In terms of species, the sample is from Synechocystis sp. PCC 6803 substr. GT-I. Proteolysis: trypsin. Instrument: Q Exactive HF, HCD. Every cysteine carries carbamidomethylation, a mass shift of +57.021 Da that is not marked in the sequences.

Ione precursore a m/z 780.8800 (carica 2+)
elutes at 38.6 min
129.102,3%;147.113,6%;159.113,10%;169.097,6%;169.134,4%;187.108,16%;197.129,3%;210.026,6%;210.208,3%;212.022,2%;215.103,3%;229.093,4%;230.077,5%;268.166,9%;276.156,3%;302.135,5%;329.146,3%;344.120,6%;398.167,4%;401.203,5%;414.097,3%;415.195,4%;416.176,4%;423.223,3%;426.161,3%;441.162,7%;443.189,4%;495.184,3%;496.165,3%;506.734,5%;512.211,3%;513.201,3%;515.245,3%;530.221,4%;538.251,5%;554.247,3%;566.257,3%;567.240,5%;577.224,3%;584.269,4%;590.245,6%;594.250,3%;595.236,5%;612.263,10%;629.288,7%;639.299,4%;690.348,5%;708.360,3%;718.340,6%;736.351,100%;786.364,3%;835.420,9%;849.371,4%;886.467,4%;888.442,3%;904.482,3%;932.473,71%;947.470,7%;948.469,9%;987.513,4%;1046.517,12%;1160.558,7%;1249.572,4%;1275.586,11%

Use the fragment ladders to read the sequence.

The precursor ion at m/z 780.8800 carries charge 2+, so its neutral mass is 1559.745 Da.

The y ladder begins at 19.018 (water plus a proton) and is read from the C-terminus:
y1 147.113: +128.095 = K
y2 276.156: +129.043 = E
y3 423.223: +147.067 = F
y4 538.251: +115.028 = tentatively D
y5 639.299: +101.048 = T
y6 736.351: +97.052 = P
y7 835.420: +99.069 = V
y8 932.473: +97.053 = P
y9 1046.517: +114.044 = N
y10 1160.558: +114.041 = N
y11 1275.586: +115.028 = D
From the final y ion to the full peptide (MH+): 285.17 = perhaps V + W (order unknown)

b-ion series, N-terminus onward, starting at 1.007 (a proton):
b2 187.108: +186.101 = perhaps S + V (order unknown)
b4 401.203: +214.095 = perhaps D + V (order unknown)
b5 515.245: +114.042 = N
b6 629.288: +114.043 = N

Given the precursor mass, the b ion at 187.108 and the y ion at 1275.586 break bonds that are 99.07 apart: V

That gives <186.101>VDNNPVPT<115.028>FEK; these steps do not settle the rest.

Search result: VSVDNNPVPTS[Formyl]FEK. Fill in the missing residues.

186.101 Da is VS, whose residues add up to 186.100.
115.028 Da is S[Formyl], whose residues add up to 115.027.
Peptide mass: 1559.747 Da (calculated).

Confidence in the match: high
Fragment ions: y6 736.35; y8 932.47; b2 187.11; y9 1046.52; y11 1275.59; b6-NH3 612.26; a2 159.11; b3-H2O 268.17; y7 835.42; b6 629.29; y10 1160.56; PTS[Formyl]FE internal 590.25; b2-H2O 169.10; DNN internal 344.12; y1 147.11; y6-H2O 718.34; SVD internal 302.14; b4 401.20; y4 538.25; DN internal 230.08; VDNN internal 443.19; NN internal 229.09; y5 639.30; PV-CO internal 169.13; SVDN internal 416.18; y1-H2O 129.10; VDN internal 329.15; PV internal 197.13; b5 515.25; VD internal 215.10; y3 423.22; y2 276.16